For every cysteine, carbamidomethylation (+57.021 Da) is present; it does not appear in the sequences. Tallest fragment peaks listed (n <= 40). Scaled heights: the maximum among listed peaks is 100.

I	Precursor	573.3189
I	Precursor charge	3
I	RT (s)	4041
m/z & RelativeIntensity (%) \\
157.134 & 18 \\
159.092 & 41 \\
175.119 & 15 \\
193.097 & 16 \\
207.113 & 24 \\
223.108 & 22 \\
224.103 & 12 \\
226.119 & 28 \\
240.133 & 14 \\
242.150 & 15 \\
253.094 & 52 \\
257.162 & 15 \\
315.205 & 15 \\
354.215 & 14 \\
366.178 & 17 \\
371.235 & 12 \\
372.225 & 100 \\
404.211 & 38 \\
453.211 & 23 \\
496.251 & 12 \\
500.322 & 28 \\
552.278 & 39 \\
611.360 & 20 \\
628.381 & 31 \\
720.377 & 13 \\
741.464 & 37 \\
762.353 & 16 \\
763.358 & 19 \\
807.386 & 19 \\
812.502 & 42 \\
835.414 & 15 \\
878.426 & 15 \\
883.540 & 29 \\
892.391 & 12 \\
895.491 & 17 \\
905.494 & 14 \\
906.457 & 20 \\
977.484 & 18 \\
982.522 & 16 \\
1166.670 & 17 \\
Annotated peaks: 372.225: y3 +PQK, 500.322: y4 +K, 628.381: y5 +Q, 741.464: y6 +L, 371.235: y6(2+), 812.502: y7 +A, 883.540: y8 +A, 1166.670: y10 +PW, 552.278: b5, 835.414: b7 +PW, 906.457: b8 +A, 977.484: b9 +A, 257.162: y2-H2O, 354.215: y3-H2O, 242.150: y4-NH3(2+), 611.360: y5-NH3, 226.119: PQ internal, 253.094: HD internal, 366.178: IHD internal, 453.211: SIHD internal, 159.092: imm. W
Candidates, best first:
* VSIHDPWAALQKPQK - 99%
Mods: none
Calculated mass: 1716.9311 Da
Share of listed intensity explained: 65%
Measured neutral mass: 1716.935 Da
Order not fixed by the main ion series: V1-D5, P6-W7, P13-K15

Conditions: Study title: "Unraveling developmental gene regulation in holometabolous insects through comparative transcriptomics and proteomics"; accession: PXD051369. The sample under study is from Bombyx mori. The sample: material: whole animal; time: pupa, day 3 post-pupation; stage: pupa. Cleaved with trypsin. Acquired on Orbitrap Exploris 480 with HCD.